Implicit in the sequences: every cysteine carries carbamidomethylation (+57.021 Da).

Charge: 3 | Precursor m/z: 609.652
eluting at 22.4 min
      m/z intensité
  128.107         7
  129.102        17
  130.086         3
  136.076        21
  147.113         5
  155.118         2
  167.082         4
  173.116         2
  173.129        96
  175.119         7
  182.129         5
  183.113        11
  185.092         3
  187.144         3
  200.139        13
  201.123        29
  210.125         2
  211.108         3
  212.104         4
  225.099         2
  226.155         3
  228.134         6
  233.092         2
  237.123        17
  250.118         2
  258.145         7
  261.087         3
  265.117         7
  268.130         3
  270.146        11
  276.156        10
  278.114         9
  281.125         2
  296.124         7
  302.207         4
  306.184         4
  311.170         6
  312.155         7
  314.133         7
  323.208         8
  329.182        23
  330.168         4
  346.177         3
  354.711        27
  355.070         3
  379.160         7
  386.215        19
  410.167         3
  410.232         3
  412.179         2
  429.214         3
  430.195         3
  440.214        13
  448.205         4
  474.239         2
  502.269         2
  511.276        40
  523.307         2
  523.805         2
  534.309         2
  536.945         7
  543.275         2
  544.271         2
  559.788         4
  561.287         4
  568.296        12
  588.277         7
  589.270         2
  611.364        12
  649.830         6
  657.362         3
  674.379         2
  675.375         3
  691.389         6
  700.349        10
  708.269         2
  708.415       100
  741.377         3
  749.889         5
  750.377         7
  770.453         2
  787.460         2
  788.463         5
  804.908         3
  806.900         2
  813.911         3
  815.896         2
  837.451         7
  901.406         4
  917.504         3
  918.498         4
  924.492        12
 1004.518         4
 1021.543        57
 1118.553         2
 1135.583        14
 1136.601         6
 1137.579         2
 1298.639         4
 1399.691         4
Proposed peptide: SIQVTYNPSEPPKPNR - secure
Modified residues: none | Molecular formula: C80H127N23O26 | Matched intensity: 75% | Neutral mass: 1825.934 Da | Order not fixed by the main ion series: S1-I2, P12-K13, P14-N15
Marked peaks:
708.415	y6
173.129	a2
1021.543	y9
511.276	y9^2+
201.123	b2
354.711	y6^2+
329.182	b3
136.076	imm(Y)
386.215	y3
237.123	internal TY-CO
1135.583	y10
200.139	internal QV-CO
924.492	y8
611.364	y5
568.296	y10^2+
183.113	b2-H2O
700.349	y12^2+
278.114	internal YN
323.208	internal PPK
265.117	internal TY
296.124	internal PSE-H2O
312.155	b3-NH3
175.119	y1
314.133	internal PSE
379.160	internal TYN
837.451	y7
649.830	y11^2+
691.389	y6-NH3
311.170	b3-H2O
228.134	internal QV
749.889	y13^2+
1298.639	y11
1399.691	y12
1004.518	y9-NH3
559.788	y10-NH3^2+
167.082	internal PS-H2O
306.184	y5^2+
212.104	internal NP
185.092	internal PS
741.377	y13-NH3^2+
804.908	y14-H2O^2+
813.911	y14^2+
226.155	internal PK
250.118	internal YN-CO
502.269	y9-H2O^2+
1118.553	y10-NH3

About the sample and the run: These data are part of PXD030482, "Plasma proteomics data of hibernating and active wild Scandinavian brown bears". Derived from Ursus arctos arctos. EDTA plasma denatured with deoxycholate, reduced, alkylated, 50K MWCO filtration, permeate trypsin digested, StageTip desalted; nanoLC (C18, 60 min gradient) Q Exactive HF, data-dependent top-20 HCD, positive mode. Experimental condition: material: blood plasma (EDTA); extract: 50K MWCO filter permeate. The sample was digested using trypsin. Tandem mass spectra were obtained on Q Exactive HF by means of HCD fragmentation.